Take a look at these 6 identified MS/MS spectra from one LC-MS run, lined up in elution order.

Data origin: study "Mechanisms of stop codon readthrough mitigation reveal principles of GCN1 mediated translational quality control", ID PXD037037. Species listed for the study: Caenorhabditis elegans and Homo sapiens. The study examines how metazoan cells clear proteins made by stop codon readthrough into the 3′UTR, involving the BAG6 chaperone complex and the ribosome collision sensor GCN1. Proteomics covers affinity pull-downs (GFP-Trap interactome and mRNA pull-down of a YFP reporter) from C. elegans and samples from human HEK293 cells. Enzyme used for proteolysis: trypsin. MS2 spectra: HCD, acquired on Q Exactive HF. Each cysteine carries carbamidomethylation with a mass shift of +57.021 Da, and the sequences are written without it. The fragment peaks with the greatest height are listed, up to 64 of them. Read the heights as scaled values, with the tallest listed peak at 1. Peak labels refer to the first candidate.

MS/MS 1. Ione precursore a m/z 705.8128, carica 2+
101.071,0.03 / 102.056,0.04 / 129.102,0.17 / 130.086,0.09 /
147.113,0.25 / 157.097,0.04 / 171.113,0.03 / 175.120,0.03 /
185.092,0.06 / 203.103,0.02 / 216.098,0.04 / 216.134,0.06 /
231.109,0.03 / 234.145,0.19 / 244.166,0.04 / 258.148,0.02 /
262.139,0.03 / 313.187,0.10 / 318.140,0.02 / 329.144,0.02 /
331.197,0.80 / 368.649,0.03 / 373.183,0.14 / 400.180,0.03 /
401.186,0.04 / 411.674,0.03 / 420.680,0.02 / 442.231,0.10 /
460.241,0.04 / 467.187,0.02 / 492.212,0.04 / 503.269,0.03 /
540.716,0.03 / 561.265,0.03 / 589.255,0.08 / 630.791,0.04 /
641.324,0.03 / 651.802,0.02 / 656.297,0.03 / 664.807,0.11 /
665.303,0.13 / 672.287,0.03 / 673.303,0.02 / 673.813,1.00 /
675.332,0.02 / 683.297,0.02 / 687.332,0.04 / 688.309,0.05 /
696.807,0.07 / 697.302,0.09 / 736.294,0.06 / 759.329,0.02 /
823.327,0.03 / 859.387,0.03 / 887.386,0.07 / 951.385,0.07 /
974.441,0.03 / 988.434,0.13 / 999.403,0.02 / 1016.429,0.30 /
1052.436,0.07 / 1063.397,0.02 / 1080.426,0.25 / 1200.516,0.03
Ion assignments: y1 +K = 147.113 | y2 +S = 234.145 | y3 +P = 331.197 | y4 +E = 460.241 | y6 +SQ = 675.332 | b3 +RTD = 373.183 | b5 +SE = 589.255 | b6 +M(ox) = 736.294 | b6^2 = 368.649 | b7 +S = 823.327 | b8 +Q = 951.385 | b9 +E = 1080.426 | b9^2 = 540.716 | y1-18 = 129.102 | y1-17 = 130.086 | y2-18 = 216.134 | y3-18 = 313.187 | y4-18 = 442.231 | y9-64 = 974.441 | b7-64 = 759.329 | b8-64 = 887.386 | b8-18^2 = 467.187 | b9-64 = 1016.429 | b9-17 = 1063.397 | b11-64 = 1200.516 | a5 = 561.265 | a9 = 1052.436 | parent-64^2 = 673.813 | parent-18^2 = 696.807 | parent-17^2 = 697.302 | internal-PS-28 = 157.097 | internal-PS = 185.092 | internal-SQ = 216.098 | Q immonium = 101.071 | E immonium = 102.056
Matches:
  RTDSEM(ox)SQEPSK	0.99
PTMs: oxidation on M6 | Intensity explained: 80% | Neutral mass: 1409.611 Da

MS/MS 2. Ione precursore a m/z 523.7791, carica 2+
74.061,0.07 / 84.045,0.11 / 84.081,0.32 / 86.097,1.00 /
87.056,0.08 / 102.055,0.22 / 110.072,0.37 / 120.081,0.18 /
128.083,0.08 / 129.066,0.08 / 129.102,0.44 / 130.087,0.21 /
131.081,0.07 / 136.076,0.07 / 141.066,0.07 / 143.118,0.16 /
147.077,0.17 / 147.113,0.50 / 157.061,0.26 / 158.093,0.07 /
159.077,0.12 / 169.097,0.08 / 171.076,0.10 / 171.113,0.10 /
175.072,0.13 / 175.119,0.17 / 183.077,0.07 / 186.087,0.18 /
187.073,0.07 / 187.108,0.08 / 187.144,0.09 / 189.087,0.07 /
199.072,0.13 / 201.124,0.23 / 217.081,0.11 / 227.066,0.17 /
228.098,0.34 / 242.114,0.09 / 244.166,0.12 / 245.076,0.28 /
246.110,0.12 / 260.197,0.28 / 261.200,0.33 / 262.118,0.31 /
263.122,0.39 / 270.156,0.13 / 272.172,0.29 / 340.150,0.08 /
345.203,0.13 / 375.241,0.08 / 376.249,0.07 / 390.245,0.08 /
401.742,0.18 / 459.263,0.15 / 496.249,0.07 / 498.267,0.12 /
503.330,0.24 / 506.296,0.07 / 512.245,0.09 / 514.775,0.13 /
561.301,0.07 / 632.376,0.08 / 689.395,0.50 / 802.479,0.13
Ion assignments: y1 +K = 147.113 | y3 +RS = 390.245 | y4 +I = 503.330 | y5 +E = 632.376 | y6 +G = 689.395 | y6^2 = 345.203 | y7 +L = 802.479 | y7^2 = 401.742 | y8^2 +D = 459.263 | b2 +ED = 245.076 | y1-18 = 129.102 | y1-17 = 130.087 | b2-18 = 227.066 | b3-18 = 340.150 | a1 = 102.055 | a2 = 217.081 | parent-18^2 = 514.775 | E-18 immonium = 84.045 | K-17 immonium = 84.081 | L/I immonium = 86.097
Matches:
  EDLGEIRSK	0.99
PTMs: none | Intensity explained: 44% | Neutral mass: 1045.544 Da

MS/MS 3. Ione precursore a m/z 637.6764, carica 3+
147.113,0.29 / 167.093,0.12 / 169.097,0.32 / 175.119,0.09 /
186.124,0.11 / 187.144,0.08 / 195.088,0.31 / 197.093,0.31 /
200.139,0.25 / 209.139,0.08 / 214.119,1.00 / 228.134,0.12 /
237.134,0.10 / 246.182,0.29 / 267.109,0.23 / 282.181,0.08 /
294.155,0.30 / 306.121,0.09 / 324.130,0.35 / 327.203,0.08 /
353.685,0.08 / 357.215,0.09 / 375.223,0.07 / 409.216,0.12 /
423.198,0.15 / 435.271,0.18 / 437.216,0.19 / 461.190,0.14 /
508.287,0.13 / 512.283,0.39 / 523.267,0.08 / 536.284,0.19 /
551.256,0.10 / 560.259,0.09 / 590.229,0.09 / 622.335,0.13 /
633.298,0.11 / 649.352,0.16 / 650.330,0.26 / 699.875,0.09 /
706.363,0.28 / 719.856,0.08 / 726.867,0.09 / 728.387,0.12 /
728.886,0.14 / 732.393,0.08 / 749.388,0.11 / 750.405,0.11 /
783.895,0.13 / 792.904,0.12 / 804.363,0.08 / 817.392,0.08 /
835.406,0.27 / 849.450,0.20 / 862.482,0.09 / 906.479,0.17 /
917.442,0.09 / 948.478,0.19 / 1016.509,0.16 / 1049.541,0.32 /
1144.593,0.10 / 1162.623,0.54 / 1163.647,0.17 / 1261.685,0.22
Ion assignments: y1 +K = 147.113 | y2 +V = 246.182 | y3 +E = 375.223 | y4 +H = 512.283 | y5 +H = 649.352 | y6 +G = 706.363 | y6^2 = 353.685 | y7 +E = 835.406 | y8 +I = 948.478 | y9 +T = 1049.541 | y10 +L = 1162.623 | y11 +V = 1261.685 | y12^2 +H = 699.875 | y13^2 +G = 728.387 | y14^2 +E = 792.904 | y15^2 +L = 849.450 | y16^2 +N = 906.479 | b2 +VN = 214.119 | b3 +L = 327.203 | b6 +EGH = 650.330 | b7 +V = 749.388 | b8 +L = 862.482 | y3-18 = 357.215 | y7-18 = 817.392 | y10-18 = 1144.593 | y11-18^2 = 622.335 | y14-18^2 = 783.895 | b2-17 = 197.093 | b6-17 = 633.298 | a2 = 186.124 | internal-GH-28 = 167.093 | internal-GH = 195.088 | internal-NL-28 = 200.139 | internal-HV-28 = 209.139 | internal-NL = 228.134 | internal-HV = 237.134 | internal-HE = 267.109 | internal-GHV = 294.155 | internal-EGH-18 = 306.121 | internal-EGH = 324.130 | internal-EGHV = 423.198 | internal-LEGH = 437.216 | internal-EGHH = 461.190 | y13^2 M+1 = 728.886
Matches:
  VNLEGHVLTIEGHHEVK	0.99
PTMs: none | Intensity explained: 79% | Neutral mass: 1910.007 Da

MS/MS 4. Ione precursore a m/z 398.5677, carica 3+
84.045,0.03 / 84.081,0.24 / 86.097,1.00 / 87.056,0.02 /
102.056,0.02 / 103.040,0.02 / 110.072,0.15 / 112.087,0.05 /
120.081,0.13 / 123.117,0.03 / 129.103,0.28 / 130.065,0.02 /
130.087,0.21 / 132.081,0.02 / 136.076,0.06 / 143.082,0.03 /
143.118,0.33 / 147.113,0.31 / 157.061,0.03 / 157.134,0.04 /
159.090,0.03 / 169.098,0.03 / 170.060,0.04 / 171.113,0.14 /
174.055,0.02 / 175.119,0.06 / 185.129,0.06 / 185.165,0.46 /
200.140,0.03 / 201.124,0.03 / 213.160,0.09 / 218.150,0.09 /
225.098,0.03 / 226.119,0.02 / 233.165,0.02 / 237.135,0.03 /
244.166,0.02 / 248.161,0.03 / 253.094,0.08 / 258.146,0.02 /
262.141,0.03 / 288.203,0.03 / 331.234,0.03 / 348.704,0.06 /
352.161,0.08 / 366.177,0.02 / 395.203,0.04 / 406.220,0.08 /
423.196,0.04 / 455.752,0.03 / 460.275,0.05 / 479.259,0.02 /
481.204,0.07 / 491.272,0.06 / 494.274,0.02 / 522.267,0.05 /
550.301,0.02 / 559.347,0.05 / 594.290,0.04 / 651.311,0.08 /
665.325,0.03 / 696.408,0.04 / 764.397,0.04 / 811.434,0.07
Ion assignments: y1 +K = 147.113 | y2 +A = 218.150 | y3 +L = 331.234 | y4 +E = 460.275 | y5 +V = 559.347 | y6 +H = 696.408 | y6^2 = 348.704 | y7 +D = 811.434 | y7^2 = 406.220 | y8^2 +V = 455.752 | y9^2 +A = 491.272 | b2 +LV = 213.160 | y1-18 = 129.103 | y1-17 = 130.087 | y2-18 = 200.140 | y2-17 = 201.124 | a2 = 185.165 | internal-VA-28 = 143.118 | internal-LA-28 = 157.134 | internal-VA = 171.113 | internal-LA = 185.129 | internal-DH-28 = 225.098 | internal-HV = 237.135 | internal-DH = 253.094 | internal-VDH = 352.161 | internal-HVE = 366.177 | internal-AVDH = 423.196 | internal-HVEL = 479.259 | internal-DHVE = 481.204 | E-18 immonium = 84.045 | K-17 immonium = 84.081 | L/I immonium = 86.097 | E immonium = 102.056 | H immonium = 110.072
Matches:
  LVAVDHVELAK	0.99
PTMs: none | Intensity explained: 80% | Neutral mass: 1192.681 Da

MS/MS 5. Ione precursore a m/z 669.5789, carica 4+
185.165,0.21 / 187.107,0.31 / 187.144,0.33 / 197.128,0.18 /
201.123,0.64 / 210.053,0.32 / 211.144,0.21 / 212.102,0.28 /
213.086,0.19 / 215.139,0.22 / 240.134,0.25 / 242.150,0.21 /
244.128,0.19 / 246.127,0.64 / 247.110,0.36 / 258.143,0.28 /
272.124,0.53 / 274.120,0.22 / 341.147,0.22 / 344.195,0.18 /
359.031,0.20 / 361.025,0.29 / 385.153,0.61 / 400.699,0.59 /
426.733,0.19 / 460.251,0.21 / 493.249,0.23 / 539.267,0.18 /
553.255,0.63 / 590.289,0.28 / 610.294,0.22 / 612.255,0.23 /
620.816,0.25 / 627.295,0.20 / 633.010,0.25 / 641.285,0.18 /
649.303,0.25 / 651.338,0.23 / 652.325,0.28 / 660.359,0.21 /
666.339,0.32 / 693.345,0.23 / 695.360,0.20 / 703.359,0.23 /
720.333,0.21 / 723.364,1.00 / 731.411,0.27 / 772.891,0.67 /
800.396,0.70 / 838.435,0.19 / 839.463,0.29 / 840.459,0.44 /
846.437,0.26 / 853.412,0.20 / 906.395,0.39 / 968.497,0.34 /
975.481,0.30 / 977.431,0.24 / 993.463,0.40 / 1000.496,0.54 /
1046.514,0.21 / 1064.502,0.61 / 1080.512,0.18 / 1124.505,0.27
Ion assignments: y4 = 460.251 | y7 +PNE = 800.396 | y7^2 = 400.699 | b11^2 = 553.255 | b13^2 +LI = 666.339 | b14^2 +N = 723.364 | b15^2 +V = 772.891 | y2-17 = 258.143 | y8-18 = 853.412 | b3-18 = 212.102 | internal-PNE = 341.147
Matches:
  TAGHVGETSQHLINVMEAPNEGQQK	0.90
PTMs: none | Intensity explained: 25% | Neutral mass: 2674.286 Da

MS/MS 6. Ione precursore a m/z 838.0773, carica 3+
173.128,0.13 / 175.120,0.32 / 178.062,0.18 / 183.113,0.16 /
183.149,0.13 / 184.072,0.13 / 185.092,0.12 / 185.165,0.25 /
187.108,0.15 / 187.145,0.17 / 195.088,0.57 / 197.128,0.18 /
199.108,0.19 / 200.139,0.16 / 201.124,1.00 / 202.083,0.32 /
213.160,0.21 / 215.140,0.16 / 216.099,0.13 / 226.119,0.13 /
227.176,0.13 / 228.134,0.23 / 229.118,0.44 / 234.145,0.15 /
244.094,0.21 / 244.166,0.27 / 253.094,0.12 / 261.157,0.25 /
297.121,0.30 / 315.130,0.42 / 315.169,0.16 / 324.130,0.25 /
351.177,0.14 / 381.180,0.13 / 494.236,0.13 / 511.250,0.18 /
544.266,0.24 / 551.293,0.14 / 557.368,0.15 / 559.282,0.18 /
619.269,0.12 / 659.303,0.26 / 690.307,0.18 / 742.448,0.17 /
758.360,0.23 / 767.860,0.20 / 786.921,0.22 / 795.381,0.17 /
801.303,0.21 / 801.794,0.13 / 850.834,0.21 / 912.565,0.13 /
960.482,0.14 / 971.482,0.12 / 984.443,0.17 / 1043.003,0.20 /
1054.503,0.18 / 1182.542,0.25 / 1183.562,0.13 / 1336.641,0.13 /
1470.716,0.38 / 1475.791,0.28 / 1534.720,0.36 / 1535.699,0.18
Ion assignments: y1 +R = 175.120 | y4 +THM = 544.266 | y6 +VD = 758.360 | y8 +NV = 971.482 | y13 = 1534.720 | y13^2 = 767.860 | y18^2 = 1043.003 | b3 +(ac)-ASN = 315.130 | y13-64 = 1470.716 | b3-18 = 297.121 | b5-18 = 511.250 | b9-18 = 960.482 | internal-SNL = 315.169 | internal-NVH = 351.177
Matches:
  (ac)-ASNLTVNVHPGVYM(ox)NVVDTHMR	0.90
PTMs: acetylation on the N-terminus and oxidation on M14 | Intensity explained: 25% | Neutral mass: 2511.210 Da
Likely co-fragmented peptide: GHENMQSSTDFHDDVHLVDPTFFANEDNK [z=4] - b2 = 195.088 | y2 = 261.157 | b3 = 324.130 | y5 = 619.269 | y6 = 690.307 | y8 = 984.443 | y10 = 1182.542